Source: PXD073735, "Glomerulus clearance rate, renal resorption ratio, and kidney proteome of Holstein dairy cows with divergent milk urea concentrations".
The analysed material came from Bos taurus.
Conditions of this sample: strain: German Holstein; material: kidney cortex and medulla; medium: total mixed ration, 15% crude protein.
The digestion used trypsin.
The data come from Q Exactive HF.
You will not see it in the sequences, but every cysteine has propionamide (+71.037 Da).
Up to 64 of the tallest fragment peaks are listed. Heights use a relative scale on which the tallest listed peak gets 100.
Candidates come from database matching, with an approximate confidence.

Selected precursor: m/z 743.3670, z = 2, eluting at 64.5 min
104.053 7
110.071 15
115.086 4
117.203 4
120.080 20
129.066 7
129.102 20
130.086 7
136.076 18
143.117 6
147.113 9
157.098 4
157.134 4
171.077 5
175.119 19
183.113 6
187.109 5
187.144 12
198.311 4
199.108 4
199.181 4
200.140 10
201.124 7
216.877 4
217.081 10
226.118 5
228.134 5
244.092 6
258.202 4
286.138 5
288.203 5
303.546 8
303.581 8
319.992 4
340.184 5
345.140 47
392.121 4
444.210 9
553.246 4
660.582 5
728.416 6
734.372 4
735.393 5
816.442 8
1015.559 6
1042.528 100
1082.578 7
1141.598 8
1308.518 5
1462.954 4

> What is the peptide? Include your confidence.
TDQVPEINDWIR [very strong, 99%]

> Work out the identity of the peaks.
mz,ion
175.119,y1
200.140,int(QV-CO)
217.081,b2
228.134,int(QV)
244.092,int(DQ)
288.203,y2
340.184,int(PEI)
345.140,b3
444.210,b4
734.372,precursor-H2O++
816.442,y6
1042.528,y8
1141.598,y9